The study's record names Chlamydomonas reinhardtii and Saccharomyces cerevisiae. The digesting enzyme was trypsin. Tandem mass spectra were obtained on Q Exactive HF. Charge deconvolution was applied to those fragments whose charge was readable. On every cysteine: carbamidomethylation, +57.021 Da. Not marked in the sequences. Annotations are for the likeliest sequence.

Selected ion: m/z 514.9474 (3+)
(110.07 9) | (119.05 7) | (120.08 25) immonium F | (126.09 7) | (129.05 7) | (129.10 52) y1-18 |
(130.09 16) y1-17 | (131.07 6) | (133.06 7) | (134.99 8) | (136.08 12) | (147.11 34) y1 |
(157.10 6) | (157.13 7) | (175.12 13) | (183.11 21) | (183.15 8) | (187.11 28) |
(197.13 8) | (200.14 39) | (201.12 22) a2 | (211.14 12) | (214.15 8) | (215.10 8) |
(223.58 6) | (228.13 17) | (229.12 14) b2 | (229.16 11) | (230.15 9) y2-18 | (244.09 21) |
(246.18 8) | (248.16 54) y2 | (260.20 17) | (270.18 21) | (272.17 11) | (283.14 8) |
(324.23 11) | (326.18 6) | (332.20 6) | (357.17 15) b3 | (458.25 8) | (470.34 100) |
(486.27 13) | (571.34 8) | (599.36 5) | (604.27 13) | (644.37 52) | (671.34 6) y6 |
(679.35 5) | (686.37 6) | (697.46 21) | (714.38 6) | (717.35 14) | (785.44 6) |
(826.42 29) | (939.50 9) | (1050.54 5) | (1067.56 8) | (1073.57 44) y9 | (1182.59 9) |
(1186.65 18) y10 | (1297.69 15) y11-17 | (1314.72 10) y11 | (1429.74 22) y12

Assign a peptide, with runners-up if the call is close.
#1 LDQIFVRPNPDTK, probability 99%

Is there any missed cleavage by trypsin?
No site was missed.